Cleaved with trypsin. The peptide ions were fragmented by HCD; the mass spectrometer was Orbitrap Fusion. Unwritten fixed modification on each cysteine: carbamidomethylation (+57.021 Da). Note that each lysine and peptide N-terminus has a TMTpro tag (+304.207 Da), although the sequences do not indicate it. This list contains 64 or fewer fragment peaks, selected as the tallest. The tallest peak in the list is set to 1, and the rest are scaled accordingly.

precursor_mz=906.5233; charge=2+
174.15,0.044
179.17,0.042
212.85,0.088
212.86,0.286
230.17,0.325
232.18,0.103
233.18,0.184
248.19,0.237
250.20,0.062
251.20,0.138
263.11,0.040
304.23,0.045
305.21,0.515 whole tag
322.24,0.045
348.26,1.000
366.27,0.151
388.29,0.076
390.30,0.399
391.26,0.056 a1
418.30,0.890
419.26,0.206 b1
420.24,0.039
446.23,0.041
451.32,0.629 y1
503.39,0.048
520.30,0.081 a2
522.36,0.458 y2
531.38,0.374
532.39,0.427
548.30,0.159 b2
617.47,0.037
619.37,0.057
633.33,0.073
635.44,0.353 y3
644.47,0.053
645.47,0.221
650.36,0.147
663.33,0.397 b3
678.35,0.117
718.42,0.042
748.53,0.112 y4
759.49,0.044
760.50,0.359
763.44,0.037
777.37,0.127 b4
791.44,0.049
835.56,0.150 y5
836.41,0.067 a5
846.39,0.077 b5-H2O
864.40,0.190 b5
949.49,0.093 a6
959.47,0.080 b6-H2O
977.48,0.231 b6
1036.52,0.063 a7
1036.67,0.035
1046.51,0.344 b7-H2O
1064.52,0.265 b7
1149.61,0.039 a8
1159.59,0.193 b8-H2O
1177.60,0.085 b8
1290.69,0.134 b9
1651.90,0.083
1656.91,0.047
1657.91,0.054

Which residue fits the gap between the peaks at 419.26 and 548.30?
Observed difference: 129.04. Matching residue: glutamate (E). Residue mass: 129.04.

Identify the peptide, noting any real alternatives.
#1 NEDNSLSILAK (confidence 99%)

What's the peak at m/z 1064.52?
Ion: b7. m/z: 1064.52. Corresponds to the first 7 residues (NEDNSLS), charge 1+.

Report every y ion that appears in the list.
y1, y2, y3, y4 and y5.